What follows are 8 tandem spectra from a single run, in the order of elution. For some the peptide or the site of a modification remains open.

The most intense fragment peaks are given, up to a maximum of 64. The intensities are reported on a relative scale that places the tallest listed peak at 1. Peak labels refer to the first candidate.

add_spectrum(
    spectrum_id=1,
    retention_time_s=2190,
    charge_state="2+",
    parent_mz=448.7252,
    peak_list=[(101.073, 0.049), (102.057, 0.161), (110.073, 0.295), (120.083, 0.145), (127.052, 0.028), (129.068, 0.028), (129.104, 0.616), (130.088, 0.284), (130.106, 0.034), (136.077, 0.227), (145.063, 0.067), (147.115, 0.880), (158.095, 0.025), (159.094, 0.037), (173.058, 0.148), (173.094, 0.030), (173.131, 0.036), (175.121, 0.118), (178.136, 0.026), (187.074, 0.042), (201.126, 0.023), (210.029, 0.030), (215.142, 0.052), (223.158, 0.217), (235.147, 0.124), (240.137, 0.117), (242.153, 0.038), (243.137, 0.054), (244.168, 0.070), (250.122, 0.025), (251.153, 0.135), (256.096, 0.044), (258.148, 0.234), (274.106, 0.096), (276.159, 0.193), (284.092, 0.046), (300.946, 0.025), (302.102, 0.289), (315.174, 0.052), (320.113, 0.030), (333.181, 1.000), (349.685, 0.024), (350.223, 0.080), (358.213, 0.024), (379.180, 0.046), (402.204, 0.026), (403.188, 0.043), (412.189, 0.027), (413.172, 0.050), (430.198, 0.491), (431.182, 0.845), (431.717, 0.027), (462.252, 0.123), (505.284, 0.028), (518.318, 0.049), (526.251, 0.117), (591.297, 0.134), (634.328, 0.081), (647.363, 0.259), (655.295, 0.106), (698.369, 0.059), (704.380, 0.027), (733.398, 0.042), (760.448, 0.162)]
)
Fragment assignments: 175.121 (y1 +R); 379.180 (y3 +GM(ox)); 526.251 (y4 +F); 655.295 (y5 +E); 129.068 (b2 +GA); 242.153 (b3 +I); 158.095 (y1-NH3); 462.252 (y4-CH4SO); 591.297 (y5-CH4SO); 704.380 (y6-CH4SO); 101.073 (a2); 102.057 (imm. E); 120.083 (imm. F)
Candidates, best first: {"GAIEFGM(ox)R": 0.90}
Explained intensity: 12%
Probable co-eluting peptide: YVEFNPK, charge 2, m/z 448.74; its peaks: 147.115 (y1); 244.168 (y2); 358.213 (y3); 505.284 (y4); 634.328 (y5); 733.398 (y6)

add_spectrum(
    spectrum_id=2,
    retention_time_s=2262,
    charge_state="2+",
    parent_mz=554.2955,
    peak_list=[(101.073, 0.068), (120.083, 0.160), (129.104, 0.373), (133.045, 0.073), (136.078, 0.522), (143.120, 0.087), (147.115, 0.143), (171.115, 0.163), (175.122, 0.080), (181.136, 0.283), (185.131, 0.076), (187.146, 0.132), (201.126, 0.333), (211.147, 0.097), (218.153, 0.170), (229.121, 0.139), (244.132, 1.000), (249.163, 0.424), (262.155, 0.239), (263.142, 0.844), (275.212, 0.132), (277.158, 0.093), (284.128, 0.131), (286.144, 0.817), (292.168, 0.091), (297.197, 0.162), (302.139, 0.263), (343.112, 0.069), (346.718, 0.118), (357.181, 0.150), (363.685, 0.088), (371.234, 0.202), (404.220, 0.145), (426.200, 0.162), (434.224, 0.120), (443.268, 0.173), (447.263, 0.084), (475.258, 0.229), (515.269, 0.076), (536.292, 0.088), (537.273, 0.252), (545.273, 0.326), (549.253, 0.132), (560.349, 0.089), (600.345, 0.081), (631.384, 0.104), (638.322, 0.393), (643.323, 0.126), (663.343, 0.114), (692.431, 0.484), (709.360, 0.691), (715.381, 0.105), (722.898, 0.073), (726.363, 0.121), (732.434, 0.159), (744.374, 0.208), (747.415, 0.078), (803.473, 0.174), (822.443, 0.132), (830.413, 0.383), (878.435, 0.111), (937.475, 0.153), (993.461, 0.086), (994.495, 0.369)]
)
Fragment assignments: 147.115 (y1 +K); 218.153 (y2 +A); 404.220 (y4 +GE); 475.258 (y5 +A); 638.322 (y6 +Y); 709.360 (y7 +A); 822.443 (y8 +I); 937.475 (y9 +D); 994.495 (y10 +G); 171.115 (b2 +LG); 286.144 (b3 +D); 129.104 (y1-H2O); 201.126 (y2-NH3); 143.120 (a2); 357.181 (internal-GDIA); 136.078 (imm. Y)
Candidates, best first: {"LGDIAYAGEAK": 0.99}
Explained intensity: 35%
Probable co-eluting peptide: TRADAQTLATALGDKK, charge 3, m/z 553.98; its peaks: 275.212 (y2); 447.263 (y4); 560.349 (y5); 631.384 (y6); 643.323 (b6); 732.434 (y7); 744.374 (b7); 803.473 (y8)

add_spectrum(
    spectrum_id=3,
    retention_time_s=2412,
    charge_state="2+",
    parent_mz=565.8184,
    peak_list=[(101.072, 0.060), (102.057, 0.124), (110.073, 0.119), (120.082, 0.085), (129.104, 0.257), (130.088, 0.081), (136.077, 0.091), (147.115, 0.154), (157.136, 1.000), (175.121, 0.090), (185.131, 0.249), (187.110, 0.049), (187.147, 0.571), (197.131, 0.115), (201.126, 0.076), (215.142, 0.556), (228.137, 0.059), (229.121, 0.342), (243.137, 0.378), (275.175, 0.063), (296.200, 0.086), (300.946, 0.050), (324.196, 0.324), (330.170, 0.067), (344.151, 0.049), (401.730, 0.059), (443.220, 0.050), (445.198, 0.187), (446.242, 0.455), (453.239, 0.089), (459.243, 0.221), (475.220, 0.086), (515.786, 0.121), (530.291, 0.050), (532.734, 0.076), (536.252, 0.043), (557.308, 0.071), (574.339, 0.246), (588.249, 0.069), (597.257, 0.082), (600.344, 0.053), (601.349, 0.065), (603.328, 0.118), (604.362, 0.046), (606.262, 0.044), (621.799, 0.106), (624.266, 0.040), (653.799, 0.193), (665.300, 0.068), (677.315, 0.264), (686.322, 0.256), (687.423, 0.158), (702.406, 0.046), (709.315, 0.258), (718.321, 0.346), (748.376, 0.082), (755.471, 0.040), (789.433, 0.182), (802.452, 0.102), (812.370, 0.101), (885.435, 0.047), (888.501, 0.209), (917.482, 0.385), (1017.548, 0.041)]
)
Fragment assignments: 175.121 (y1 +R); 603.328 (y5); 789.433 (y7 +SV); 888.501 (y8 +V); 1017.548 (y9 +E); 243.137 (b2 +IE); 324.196 (b3-H2O); 215.142 (a2); 557.308 (p-NH3++); 102.057 (imm. E)
Candidates, best first: {"IEVSVNVTNR": 0.99}
Explained intensity: 20%

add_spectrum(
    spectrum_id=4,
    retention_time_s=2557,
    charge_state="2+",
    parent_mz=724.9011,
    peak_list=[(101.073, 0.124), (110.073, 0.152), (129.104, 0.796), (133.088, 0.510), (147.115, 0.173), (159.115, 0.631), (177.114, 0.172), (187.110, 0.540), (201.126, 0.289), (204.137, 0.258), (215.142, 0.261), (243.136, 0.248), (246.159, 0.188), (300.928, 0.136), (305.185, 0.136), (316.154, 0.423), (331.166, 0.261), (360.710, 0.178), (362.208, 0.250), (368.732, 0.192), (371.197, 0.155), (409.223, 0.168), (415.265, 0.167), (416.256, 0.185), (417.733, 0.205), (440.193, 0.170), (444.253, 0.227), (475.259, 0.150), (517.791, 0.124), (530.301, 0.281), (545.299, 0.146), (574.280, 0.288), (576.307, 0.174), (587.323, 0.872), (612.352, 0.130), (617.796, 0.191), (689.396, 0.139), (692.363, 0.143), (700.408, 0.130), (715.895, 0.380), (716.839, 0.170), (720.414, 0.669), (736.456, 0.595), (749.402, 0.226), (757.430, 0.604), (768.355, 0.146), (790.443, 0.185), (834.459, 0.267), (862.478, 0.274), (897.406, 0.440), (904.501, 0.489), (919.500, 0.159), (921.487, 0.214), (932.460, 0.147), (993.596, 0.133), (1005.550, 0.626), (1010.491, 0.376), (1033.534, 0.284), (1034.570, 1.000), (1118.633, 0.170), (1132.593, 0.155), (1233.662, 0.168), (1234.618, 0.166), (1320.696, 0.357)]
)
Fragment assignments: 147.115 (y1 +K); 204.137 (y2 +G); 305.185 (y3 +T); 362.208 (y4 +G); 530.301 (y6 +PA); 587.323 (y7 +G); 700.408 (y8 +I); 757.430 (y9 +G); 904.501 (y10 +F); 1005.550 (y11 +T); 1118.633 (y12 +I); 1233.662 (y13 +D); 1320.696 (y14 +S); 331.166 (b3 +KSD); 444.253 (b4 +I); 545.299 (b5 +T); 692.363 (b6 +F); 862.478 (b8 +GI); 919.500 (b9 +G); 129.104 (y1-H2O); 187.110 (y2-NH3); 416.256 (a4); 715.895 (p-H2O++); 316.154 (internal-SDI)
Candidates, best first: {"KSDITFGIGPAGTGK": 0.99}
Explained intensity: 44%

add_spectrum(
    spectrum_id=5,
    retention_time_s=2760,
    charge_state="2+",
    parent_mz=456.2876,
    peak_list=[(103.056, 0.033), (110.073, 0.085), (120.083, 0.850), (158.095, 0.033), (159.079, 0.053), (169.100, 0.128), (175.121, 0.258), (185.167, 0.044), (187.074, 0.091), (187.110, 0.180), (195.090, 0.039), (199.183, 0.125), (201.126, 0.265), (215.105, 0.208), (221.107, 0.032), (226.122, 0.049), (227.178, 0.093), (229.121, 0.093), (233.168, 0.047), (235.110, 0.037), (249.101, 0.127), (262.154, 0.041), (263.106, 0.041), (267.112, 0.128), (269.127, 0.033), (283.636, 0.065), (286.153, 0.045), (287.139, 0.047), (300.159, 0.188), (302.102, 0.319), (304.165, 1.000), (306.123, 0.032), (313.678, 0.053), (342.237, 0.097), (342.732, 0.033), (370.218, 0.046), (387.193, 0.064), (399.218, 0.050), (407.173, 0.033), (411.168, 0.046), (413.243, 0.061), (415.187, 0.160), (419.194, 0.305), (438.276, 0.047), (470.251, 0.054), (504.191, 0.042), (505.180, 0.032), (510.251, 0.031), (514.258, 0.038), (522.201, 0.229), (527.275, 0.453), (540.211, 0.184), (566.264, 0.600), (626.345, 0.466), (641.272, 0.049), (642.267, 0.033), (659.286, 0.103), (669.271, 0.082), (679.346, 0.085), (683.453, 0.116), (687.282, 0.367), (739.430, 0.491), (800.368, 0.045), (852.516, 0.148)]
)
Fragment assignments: 683.453 (y6); 229.121 (b2 +DI); 201.126 (a2)
Candidates, best first: {"DIPQIVVK": 0.60}

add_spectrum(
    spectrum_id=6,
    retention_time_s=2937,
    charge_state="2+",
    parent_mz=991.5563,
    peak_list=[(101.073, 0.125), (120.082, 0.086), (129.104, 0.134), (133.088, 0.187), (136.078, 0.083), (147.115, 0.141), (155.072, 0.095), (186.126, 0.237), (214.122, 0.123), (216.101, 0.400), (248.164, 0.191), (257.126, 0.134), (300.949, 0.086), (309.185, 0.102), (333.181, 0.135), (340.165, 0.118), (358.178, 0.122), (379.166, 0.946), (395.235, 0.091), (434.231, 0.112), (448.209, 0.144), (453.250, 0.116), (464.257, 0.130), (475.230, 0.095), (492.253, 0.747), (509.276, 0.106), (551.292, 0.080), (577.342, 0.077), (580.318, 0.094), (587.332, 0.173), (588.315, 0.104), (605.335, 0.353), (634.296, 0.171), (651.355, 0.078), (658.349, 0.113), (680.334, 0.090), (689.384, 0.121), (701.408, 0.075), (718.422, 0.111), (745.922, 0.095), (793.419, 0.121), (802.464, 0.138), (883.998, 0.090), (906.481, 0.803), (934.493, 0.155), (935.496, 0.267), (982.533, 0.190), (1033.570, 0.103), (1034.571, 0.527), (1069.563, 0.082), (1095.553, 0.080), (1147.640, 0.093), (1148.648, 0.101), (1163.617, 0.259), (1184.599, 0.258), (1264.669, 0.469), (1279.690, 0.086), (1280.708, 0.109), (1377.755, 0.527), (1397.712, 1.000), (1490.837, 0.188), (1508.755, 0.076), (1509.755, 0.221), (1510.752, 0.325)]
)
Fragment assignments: 147.115 (y1 +K); 248.164 (y2 +T); 395.235 (y3 +F); 509.276 (y4 +N); 580.318 (y5 +A); 651.355 (y6 +A); 906.481 (y9 +PSA); 1034.571 (y10 +K); 1163.617 (y11 +E); 1264.669 (y12 +T); 1377.755 (y13 +L); 689.384 (y13++); 1490.837 (y14 +I); 745.922 (y14++); 802.464 (y15++ +L); 883.998 (y16++ +Y); 216.101 (b2 +TN); 379.166 (b3 +Y); 492.253 (b4 +L); 605.335 (b5 +I); 718.422 (b6 +L); 587.332 (b10++); 129.104 (y1-H2O); 475.230 (b4-NH3); 588.315 (b5-NH3); 464.257 (a4); 577.342 (a5); 982.533 (p-H2O++); 214.122 (internal-AAA); 257.126 (internal-AAN); 120.082 (imm. F); 136.078 (imm. Y)
Candidates, best first: {"TNYLILTEKPSAAANFTK": 0.90}
Explained intensity: 60%

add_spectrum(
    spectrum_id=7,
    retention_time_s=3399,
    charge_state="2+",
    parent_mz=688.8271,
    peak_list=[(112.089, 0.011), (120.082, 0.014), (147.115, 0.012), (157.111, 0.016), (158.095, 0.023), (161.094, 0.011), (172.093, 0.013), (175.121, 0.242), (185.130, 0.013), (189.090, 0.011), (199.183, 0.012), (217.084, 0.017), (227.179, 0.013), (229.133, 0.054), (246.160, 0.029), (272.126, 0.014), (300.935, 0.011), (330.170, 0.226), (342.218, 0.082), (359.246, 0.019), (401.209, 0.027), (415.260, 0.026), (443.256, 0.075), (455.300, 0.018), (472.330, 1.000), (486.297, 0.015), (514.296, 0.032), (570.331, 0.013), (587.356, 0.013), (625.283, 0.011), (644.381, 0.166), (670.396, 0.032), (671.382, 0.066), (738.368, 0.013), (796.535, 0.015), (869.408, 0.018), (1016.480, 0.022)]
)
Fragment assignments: 147.115 (y1 +K); 869.408 (y7); 1016.480 (y8 +F); 189.090 (b2 +TS); 272.126 (b3-H2O); 161.094 (a2); 120.082 (imm. F)
Candidates, best first: {"TSTAFMLTDMMK": 0.90}
Explained intensity: 4%

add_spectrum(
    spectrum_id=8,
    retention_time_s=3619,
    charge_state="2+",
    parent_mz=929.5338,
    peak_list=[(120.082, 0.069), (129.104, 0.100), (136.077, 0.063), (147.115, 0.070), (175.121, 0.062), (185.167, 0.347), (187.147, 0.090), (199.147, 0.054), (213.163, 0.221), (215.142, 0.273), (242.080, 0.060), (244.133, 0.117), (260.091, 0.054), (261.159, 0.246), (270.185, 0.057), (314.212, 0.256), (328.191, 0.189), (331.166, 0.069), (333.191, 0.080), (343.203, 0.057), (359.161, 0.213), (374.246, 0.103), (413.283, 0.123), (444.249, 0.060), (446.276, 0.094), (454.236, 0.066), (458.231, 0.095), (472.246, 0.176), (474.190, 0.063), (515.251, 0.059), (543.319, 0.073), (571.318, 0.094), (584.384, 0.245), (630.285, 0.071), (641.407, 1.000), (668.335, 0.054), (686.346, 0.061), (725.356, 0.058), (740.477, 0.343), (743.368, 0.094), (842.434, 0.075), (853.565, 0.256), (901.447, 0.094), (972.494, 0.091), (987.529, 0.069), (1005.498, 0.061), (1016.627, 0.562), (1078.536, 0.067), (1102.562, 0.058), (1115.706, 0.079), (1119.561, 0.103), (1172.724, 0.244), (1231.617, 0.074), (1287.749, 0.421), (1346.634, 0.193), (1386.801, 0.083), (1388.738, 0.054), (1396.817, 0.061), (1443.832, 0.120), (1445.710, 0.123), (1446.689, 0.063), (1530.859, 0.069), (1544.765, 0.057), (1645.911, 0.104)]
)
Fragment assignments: 147.115 (y1 +K); 261.159 (y2 +N); 374.246 (y3 +L); 584.384 (y5 +PL); 641.407 (y6 +G); 740.477 (y7 +V); 853.565 (y8 +L); 1016.627 (y9 +Y); 1115.706 (y10 +V); 1172.724 (y11 +G); 1287.749 (y12 +D); 1386.801 (y13 +V); 1443.832 (y14 +G); 1530.859 (y15 +S); 1645.911 (y16 +D); 213.163 (b2 +VL); 328.191 (b3 +D); 472.246 (b5 +SG); 571.318 (b6 +V); 686.346 (b7 +D); 743.368 (b8 +G); 842.434 (b9 +V); 1005.498 (b10 +Y); 129.104 (y1-H2O); 244.133 (y2-NH3); 454.236 (b5-H2O); 668.335 (b7-H2O); 725.356 (b8-H2O); 185.167 (a2); 444.249 (a5); 543.319 (a6); 242.080 (internal-DSG-H2O); 260.091 (internal-DSG); 270.185 (internal-LVG); 359.161 (internal-DSGV); 136.077 (imm. Y)
Candidates, best first: {"VLDSGVDGVYLVGPLLNK": 0.99}
Explained intensity: 70%

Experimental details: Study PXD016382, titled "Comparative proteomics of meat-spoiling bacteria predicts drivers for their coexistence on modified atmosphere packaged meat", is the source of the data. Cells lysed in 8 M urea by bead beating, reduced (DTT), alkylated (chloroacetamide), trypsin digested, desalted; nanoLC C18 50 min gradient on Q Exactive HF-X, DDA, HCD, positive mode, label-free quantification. Conditions of this sample: material: bacterial cells; medium: meat simulation medium; time: exponential growth phase. The peptides come from proteins digested with trypsin. For these measurements the instrument was Q Exactive HF-X and fragmentation was done by HCD.